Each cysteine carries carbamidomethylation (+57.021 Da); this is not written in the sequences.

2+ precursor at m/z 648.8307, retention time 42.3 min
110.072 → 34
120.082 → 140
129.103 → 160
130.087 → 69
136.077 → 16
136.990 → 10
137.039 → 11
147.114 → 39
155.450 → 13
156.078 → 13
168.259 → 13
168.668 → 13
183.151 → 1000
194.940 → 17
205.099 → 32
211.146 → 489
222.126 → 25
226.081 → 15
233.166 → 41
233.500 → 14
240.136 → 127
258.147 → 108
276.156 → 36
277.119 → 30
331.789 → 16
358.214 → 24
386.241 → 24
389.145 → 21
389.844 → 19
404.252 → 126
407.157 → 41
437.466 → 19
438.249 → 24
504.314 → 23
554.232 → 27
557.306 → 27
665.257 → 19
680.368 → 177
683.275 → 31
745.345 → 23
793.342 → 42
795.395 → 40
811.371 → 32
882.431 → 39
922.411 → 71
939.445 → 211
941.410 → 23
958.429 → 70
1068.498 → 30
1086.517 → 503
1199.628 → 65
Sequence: PLFGSDFEKEK (confident)
Modified residues: none
Formula: C60H89N13O19
Precursor neutral mass: 1295.647 Da
Peak annotations:
147.114: y1
276.156: y2
404.252: y3
680.368: y5
795.395: y6
882.431: y7
939.445: y8
1086.517: y9
211.146: b2
358.214: b3
129.103: y1-H2O
130.087: y1-NH3
258.147: y2-H2O
386.241: y3-H2O
922.411: y8-NH3
1068.498: y9-H2O
183.151: a2
205.099: int. FG
277.119: int. FE
407.157: int. FGSD
120.082: immonium F

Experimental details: The sample analysed here came from Homo sapiens. The proteins had been digested by trypsin. For these spectra the fragmentation method was HCD.